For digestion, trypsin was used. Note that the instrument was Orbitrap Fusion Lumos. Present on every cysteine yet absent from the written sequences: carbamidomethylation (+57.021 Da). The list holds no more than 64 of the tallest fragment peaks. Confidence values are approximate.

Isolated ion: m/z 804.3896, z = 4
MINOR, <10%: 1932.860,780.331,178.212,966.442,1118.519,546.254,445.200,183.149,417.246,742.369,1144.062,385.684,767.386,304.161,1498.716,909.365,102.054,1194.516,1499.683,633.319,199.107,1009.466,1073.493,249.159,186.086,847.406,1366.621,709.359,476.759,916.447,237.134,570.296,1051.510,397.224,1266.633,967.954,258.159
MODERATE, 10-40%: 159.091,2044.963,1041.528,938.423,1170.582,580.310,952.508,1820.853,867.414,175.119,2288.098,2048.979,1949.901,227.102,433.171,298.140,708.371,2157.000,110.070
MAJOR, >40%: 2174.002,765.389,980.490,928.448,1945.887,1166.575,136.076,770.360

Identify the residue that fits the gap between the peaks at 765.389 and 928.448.
The gap comes to 163.059. The residue that fits is tyrosine (Y), residue mass 163.063.

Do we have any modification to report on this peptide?
None to report.

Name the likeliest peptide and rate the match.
{"CQRPVEPLWVEGAGHNDVELYGQYLER": "confident"}

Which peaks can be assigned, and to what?
b19: 2174.002
y6: 765.389
b8: 980.490
y7: 928.448
b17: 1945.887
b9: 1166.575
Imm-Y: 136.076
b6: 770.360
Imm-W: 159.091
b18: 2044.963
y8: 1041.528
y9: 1170.582
y4: 580.310
a8: 952.508
y16: 1820.853
b7: 867.414
y1: 175.119
y18: 2048.979
y17: 1949.901
EP internal: 227.102
y5: 708.371
b19-NH3: 2157.000
Imm-H: 110.070
y17-NH3: 1932.860
y17-H2O²⁺: 966.442
b3: 445.200
y3: 417.246
a6: 742.369
b20²⁺: 1144.062
b6²⁺: 385.684
y2: 304.161
y12: 1498.716
Imm-E: 102.054
b10²⁺: 633.319
EP-CO internal: 199.107
GQ internal: 186.086
PLW internal: 397.224

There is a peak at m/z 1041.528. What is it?
m/z 1041.528 represents y8, namely the last 8 residues (LYGQYLER), charge 1+.